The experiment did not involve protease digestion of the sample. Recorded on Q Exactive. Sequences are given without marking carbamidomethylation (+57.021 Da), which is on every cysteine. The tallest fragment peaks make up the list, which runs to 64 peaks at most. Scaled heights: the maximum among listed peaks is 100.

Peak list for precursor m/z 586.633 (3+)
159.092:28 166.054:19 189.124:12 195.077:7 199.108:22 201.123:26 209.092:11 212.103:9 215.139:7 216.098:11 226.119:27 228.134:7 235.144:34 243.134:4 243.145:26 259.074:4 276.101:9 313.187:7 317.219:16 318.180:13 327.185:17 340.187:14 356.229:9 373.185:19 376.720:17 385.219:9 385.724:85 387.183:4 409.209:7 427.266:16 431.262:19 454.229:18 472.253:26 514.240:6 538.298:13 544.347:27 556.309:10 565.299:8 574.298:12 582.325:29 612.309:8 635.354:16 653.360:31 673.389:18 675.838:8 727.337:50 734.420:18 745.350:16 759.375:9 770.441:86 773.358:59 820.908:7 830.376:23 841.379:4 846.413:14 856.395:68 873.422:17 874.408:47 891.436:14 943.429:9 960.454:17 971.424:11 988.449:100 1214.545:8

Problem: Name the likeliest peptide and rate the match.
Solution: DIRSDWTNPEINKAV
Conf.: 99%

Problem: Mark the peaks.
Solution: 159.092 imm(W); 189.124 y2; 201.123 a2; 212.103 NP internal; 215.139 EI-CO internal; 216.098 TN internal; 228.134 IN internal; 243.134 EI internal; 243.145 NK internal; 317.219 y3; 340.187 PEI internal; 356.229 INK internal; 376.720 y7-H2O^2; 385.219 b3; 385.724 y7^2; 387.183 b6^2; 427.266 INKA internal; 431.262 y4; 454.229 NPEI internal; 472.253 b4; 544.347 y5; 582.325 PEINK internal; 653.360 PEINKA internal; 673.389 y6; 770.441 y7; 773.358 b6; 820.908 b14^2; 846.413 a7; 856.395 b7-H2O; 874.408 b7; 960.454 a8; 971.424 b8-NH3; 988.449 b8; 1214.545 b10